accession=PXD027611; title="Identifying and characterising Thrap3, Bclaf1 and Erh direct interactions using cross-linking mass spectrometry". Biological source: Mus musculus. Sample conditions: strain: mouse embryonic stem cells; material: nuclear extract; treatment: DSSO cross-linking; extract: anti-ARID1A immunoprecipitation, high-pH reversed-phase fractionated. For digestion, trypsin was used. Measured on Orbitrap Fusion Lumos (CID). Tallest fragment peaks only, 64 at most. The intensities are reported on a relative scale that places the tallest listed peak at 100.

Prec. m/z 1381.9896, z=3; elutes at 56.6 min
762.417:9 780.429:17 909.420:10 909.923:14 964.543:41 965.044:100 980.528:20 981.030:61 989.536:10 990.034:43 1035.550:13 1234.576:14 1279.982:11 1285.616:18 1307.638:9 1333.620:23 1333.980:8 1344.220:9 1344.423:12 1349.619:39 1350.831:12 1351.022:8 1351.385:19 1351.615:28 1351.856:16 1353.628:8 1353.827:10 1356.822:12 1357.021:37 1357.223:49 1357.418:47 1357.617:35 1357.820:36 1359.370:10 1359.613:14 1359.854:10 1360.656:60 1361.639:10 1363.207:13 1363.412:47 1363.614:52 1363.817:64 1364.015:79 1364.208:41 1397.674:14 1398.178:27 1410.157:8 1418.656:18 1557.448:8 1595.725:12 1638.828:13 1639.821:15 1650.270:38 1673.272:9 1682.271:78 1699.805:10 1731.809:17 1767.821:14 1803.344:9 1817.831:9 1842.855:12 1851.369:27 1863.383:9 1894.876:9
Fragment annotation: 1682.27 (y31++) | 1349.62 (y12+) | 1650.27 (y31-CH4SO++) | 1398.18 (b28++ isotope) | 1851.37 (y35++) | 1285.62 (y12-CH4SO+) | 1418.66 (y26++) | 780.43 (b9+) | 1731.81 (y32++) | 1639.82 (b17-H2O+) | 909.92 (y16++ isotope) | 1397.67 (b28++) | 1842.86 (y35-NH3++) | 1361.64 (y25-NH3++) | 909.42 (y16++) | 1699.81 (y32-CH4SO++) | 1673.27 (y31-H2O++) | 762.42 (b9-H2O+) | 1307.64 (b14+) | 1863.38 (b37++) | 1817.83 (y16+) | 1894.88 (y36++) | 1410.16 (y26-NH3++)
Leading candidate: SGPLSPAAVPGNQMPPRPPSGQSDSIMHPSM(+15.99)NQSSIAQDR as its M+1 isotope [weak, 55%]
Precursor neutral mass: 4142.947 Da (M+1 peak)